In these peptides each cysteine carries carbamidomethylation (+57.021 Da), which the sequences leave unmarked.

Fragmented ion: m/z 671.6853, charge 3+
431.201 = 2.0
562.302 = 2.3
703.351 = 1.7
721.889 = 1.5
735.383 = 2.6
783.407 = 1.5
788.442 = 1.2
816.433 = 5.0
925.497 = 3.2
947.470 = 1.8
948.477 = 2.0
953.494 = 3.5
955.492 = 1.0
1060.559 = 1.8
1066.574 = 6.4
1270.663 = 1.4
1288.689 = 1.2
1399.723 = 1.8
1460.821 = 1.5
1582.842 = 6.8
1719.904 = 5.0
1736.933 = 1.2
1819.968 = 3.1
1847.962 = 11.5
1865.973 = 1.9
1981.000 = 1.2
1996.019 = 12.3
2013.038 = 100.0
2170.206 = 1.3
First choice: YSRPAQLHIGFQALHQF (prob. 99%)
PTMs: none | Elemental formula: C94H137N27O23 | Calculated monoisotopic mass: 2012.0381 Da | Precursor error: -2.0 ppm | Intensity explained: 87% | From protein: Ubiquitin-like modifier-activating enzyme 1 (Uba1, Q02053) | Cleavage: one end was not made by the enzyme
Marked peaks: 431.201: y3, 562.302: b10++, 703.351: b6, 735.383: b13++, 783.407: b14-NH3++, 788.442: a7, 816.433: b7, 925.497: y16++, 947.470: y8, 948.477: y8 iso1, 953.494: b8, 1060.559: y9, 1066.574: b9, 1270.663: b11, 1582.842: b14, 1719.904: b15, 1819.968: a16, 1847.962: b16, 2013.038: p

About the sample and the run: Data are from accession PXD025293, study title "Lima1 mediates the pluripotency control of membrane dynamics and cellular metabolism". Sampled organism(s): Mus musculus. Proximity-biotinylated lysates (1 mg) digested with LysC/trypsin; biotinylated peptides enriched with anti-biotin antibody beads; C18 Stage tips; nanoElute C18 90 min gradient; timsTOF Pro positive mode PASEF. The proteins had been digested by trypsin. MS instrument: timsTOF Pro. Where isotope peaks gave a fragment's charge, it was converted to its singly charged m/z.